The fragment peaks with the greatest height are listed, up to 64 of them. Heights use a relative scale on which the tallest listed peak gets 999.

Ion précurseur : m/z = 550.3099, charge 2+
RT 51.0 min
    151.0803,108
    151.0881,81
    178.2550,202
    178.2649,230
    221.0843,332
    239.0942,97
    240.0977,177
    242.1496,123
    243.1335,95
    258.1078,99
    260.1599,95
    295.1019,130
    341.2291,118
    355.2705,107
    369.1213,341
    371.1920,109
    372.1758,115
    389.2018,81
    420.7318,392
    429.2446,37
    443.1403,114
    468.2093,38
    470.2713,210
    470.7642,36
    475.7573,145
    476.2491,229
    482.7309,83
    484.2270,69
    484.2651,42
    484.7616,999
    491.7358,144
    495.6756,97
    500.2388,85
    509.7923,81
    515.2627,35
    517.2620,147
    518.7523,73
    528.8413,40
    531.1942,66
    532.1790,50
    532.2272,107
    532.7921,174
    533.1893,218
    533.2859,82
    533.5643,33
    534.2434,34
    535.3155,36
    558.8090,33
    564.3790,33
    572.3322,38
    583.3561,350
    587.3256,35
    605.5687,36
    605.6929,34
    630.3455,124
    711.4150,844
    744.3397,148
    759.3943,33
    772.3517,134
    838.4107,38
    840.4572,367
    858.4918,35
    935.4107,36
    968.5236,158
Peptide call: RLAELQEQL (99%)
PTMs: none
Precursor error: +1.7 ppm
Matched intensity: 57%
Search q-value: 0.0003
Observed mass: 1098.605 Da
Order not shown by the fragments: R1-A3
Assignments: y2 +QL (260.1599), y3 +E (389.2018), y4 +Q (517.2620), y5 +L (630.3455), y6 +E (759.3943), b3 +RLA (341.2291), b4 +E (470.2713), b5 +L (583.3561), b6 +Q (711.4150), b7 +E (840.4572), b7++ (420.7318), b8 +Q (968.5236), b8++ (484.7616), y2-H2O (242.1496), y2-NH3 (243.1335), y3-H2O (371.1920), y3-NH3 (372.1758), y4-NH3 (500.2388), b8-H2O++ (475.7573), b8-NH3++ (476.2491), internal-QE-H2O (240.0977), internal-QE (258.1078)

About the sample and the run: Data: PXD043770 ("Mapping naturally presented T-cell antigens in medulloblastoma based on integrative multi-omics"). Sample organism: Homo sapiens. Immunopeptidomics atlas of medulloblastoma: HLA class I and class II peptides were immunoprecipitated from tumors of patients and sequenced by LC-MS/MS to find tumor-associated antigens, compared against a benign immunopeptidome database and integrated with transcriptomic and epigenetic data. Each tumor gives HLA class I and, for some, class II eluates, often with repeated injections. Sample details: material: brain tumor tissue; clinical group: medulloblastoma; extract: HLA class I immunoprecipitation (W6/32). No protease step here; the peptides were measured undigested. Note that the data were acquired on Orbitrap Fusion Lumos with CID fragmentation.